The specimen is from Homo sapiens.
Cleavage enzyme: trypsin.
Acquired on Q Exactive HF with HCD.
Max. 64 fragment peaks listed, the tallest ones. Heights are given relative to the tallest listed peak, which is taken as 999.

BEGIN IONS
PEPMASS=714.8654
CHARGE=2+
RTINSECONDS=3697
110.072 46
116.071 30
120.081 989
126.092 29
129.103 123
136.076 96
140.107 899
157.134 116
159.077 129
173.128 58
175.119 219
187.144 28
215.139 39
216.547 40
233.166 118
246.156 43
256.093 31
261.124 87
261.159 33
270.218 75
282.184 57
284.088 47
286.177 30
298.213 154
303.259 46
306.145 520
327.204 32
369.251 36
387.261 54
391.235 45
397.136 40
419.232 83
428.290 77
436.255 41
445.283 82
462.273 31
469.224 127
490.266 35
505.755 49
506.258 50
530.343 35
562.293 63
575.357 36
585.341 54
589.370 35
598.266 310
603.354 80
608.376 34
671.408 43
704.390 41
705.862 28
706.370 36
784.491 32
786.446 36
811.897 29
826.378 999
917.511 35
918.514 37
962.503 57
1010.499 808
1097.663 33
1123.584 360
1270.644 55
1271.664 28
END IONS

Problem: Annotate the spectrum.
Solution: {"175.119": "y(1)", "469.224": "y(3)", "598.266": "y(4)", "826.378": "y(6)", "1010.499": "y(7)", "505.755": "y(7)(2+)", "1270.644": "y(9)", "159.077": "b(2)", "306.145": "b(3)", "419.232": "b(4)", "603.354": "b(5)", "1123.584": "b(9)", "562.293": "b(9)(2+)", "585.341": "b(5)-18", "391.235": "a(4)", "575.357": "a(5)", "705.862": "precursor-18(2+)", "233.166": "int FL-28", "261.159": "int FL", "270.218": "int LK[Propionyl]-28", "298.213": "int LK[Propionyl]", "445.283": "int FLK[Propionyl]", "120.081": "Imm-F", "136.076": "Imm-Y", "506.258": "y(7)(2+) iso1"}

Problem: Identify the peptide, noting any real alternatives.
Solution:
#1 TGFLK[Propionyl]IDEYMR (highly likely, 90%)

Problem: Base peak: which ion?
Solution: Identity of m/z 826.378: y(6) - the last 6 residues (IDEYMR), charge 1+.

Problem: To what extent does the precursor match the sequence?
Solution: theoretical_mz=714.8632; error=+3.0 ppm.